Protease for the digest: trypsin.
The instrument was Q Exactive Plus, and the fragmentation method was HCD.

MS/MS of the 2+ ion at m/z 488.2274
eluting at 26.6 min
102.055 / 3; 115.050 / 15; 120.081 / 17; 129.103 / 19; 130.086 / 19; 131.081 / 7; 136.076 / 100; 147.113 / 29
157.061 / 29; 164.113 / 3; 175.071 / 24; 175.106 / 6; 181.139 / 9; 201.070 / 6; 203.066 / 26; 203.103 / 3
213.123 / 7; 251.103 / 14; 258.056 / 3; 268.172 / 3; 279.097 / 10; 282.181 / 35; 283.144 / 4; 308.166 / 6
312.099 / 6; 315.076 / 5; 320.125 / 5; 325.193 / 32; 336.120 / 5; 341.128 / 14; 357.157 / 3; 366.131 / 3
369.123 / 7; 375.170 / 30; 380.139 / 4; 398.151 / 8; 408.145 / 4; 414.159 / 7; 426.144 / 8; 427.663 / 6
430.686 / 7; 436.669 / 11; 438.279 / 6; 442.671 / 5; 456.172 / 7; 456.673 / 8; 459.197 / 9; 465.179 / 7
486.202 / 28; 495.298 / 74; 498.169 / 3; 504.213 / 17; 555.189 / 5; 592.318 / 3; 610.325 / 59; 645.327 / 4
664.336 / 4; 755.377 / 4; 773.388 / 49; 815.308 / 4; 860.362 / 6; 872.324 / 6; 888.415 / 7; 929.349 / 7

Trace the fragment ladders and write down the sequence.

The precursor has m/z 488.2274 and charge 2+, which gives a neutral mass of 974.440 Da.

From a start of water plus a proton (19.018), the y ions read from the C-terminal end:
y1 181.139: +162.121 = R(+6.02)
y2 268.172: +87.033 = S
y3 325.193: +57.021 = G
y4 438.279: +113.086 = L/I
y5 495.298: +57.019 = G
y6 610.325: +115.027 = D
y7 773.388: +163.063 = Y
y8 888.415: +115.027 = D
Going from the last y ion to the whole peptide (MH+): 87.03 = S

b ladder as read from the N-terminus, with a proton (1.007) as the base:
b2 203.066: +202.059 = a gap that could be A + M, or C + V, or D + S
b3 366.131: +163.065 = Y

Matched peptide: SDYDGIGSR[Label:13C(6)]. Calculated mass: 974.440 Da. Note that the steps do not separate L from I.

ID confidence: confident, 99%
Assignments:
181.139  y1+
268.172  y2+
325.193  y3+
438.279  y4+
495.298  y5+
610.325  y6+
773.388  y7+
888.415  y8+
203.066  b2+
366.131  b3+
164.113  y1-NH3+
308.166  y3-NH3+
592.318  y6-H2O+
755.377  y7-H2O+
175.071  a2+
251.103  DY-CO internal
279.097  DY internal
336.120  YDG internal
136.076  imm Y